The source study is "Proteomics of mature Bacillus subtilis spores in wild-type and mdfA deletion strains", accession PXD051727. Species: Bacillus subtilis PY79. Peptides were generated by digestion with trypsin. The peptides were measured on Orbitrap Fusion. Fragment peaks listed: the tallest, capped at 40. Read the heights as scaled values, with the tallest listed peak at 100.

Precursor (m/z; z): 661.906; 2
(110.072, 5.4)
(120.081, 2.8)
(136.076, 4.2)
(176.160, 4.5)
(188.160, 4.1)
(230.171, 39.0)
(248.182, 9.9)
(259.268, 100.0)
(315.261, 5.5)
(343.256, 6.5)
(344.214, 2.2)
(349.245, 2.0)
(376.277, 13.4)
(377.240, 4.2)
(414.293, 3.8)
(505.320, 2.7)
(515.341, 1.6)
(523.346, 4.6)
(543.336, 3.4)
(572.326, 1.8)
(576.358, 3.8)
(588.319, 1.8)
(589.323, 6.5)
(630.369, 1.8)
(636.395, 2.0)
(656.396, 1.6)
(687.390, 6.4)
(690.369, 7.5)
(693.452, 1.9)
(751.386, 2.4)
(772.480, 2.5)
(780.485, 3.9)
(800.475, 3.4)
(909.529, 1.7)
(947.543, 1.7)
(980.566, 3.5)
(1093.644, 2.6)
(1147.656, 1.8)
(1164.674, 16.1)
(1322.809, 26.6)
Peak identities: 230.171 -> cleaved tag, 1322.809 -> p, 376.277 -> y1, 343.256 -> b1, 687.390 -> b5, 315.261 -> a1, 523.346 -> y2, 780.485 -> y5, 414.293 -> b2, 980.566 -> y7, 800.475 -> b6, 543.336 -> b3, 120.081 -> imm. F, 772.480 -> a6, 693.452 -> y4, 630.369 -> b4, 947.543 -> b7, 909.529 -> y6, 515.341 -> a3
Rank 1: (+229.16)-LAESGIFK(+229.16)
P(correct): 0.99
Close rivals: nothing close
Modified residues: a TMT 6/10/11-plex tag on the N-terminus and a TMT 6/10/11-plex tag on K8
Formula: C56[13C]8H105N11[15N]2O16
Calculated monoisotopic mass: 1321.8011 Da
Intensity explained: 42%
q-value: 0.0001
Source protein: Peptide methionine sulfoxide reductase MsrA (msrA, P54154)
Position in protein: 119-126
Neutral mass: 1321.797 Da
Order not fixed by the main ion series: none